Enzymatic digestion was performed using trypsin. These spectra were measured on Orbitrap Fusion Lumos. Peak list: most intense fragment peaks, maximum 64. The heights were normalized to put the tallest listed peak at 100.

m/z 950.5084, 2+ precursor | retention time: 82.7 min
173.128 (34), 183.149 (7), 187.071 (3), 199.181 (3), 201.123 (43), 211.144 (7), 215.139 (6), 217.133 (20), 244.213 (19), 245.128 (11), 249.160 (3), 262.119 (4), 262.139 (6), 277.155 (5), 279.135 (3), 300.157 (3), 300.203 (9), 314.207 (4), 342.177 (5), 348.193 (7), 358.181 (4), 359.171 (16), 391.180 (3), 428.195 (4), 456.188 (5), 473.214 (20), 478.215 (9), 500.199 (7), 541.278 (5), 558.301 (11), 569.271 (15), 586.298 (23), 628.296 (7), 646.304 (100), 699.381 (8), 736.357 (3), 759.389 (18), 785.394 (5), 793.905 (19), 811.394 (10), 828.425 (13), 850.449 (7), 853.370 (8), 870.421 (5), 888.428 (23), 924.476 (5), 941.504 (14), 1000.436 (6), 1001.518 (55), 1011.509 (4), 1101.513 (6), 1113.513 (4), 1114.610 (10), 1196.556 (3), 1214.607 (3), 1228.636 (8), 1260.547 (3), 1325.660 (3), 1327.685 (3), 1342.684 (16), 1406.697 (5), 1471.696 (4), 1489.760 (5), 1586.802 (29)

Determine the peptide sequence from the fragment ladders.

From precursor m/z 950.5084 and charge 2+, the neutral mass comes to 1899.002 Da.

y-ion ladder, read starting at the C-terminus, from H2O plus a proton (19.018):
y2 262.139: +243.121 = a gap that may be D + K, or R + S (this step gives no order)
y3 391.180: +129.041 = E
y4 478.215: +87.035 = S
y6 646.304: +168.089 = a gap that may be A + P (this step gives no order)
y7 759.389: +113.085 = L/I
y8 888.428: +129.039 = E
y9 1001.518: +113.090 = L/I
y10 1114.610: +113.092 = L/I
y11 1228.636: +114.026 = N
y12 1342.684: +114.048 = N
y13 1489.760: +147.076 = F
y14 1586.802: +97.042 = P
Subtract the last y ion from the whole peptide (MH+): 313.21 = a gap of unknown composition

For the b series, read from the N-terminus and start from a proton (1.007):
b2 201.123: +200.116 = a gap that may be L/I + S, or T + V (this step gives no order)
b3 314.207: +113.084 = L/I

Combined: {200.116}LPFNNLLEL{168.089}SE{243.121}. These steps give only the mass of each gap. Mass does not tell L from I, so L stands for either.

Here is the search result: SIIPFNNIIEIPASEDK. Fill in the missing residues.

200.116 = SI (calculated 200.116)
168.089 = PA (calculated 168.090)
243.121 = DK (calculated 243.122)
Total: 1898.999 Da calculated, 1899.002 Da from the precursor.

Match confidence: near certain, 99%
Assignments:
* 646.304 = y6
* 1001.518 = y9
* 201.123 = b2
* 173.128 = a2
* 1586.802 = y14
* 586.298 = PFNNI internal
* 888.428 = y8
* 473.214 = PFNN internal
* 217.133 = PF-CO internal
* 793.905 = y14²⁺
* 759.389 = y7
* 1342.684 = y12
* 359.171 = PFN internal
* 941.504 = precursor-H2O²⁺
* 245.128 = PF internal
* 1114.610 = y10
* 478.215 = y4
* 699.381 = PFNNII internal
* 1228.636 = y11
* 850.449 = y15²⁺
* 211.144 = IP internal
* 500.199 = PASED internal
* 183.149 = IP-CO internal
* 628.296 = y6-H2O
* 262.139 = y2
* 870.421 = y8-H2O
* 342.177 = NNI internal
* 1489.760 = y13
* 785.394 = y14-NH3²⁺
* 314.207 = b3
* 262.119 = FN internal
* 1325.660 = y12-NH3
* 391.180 = y3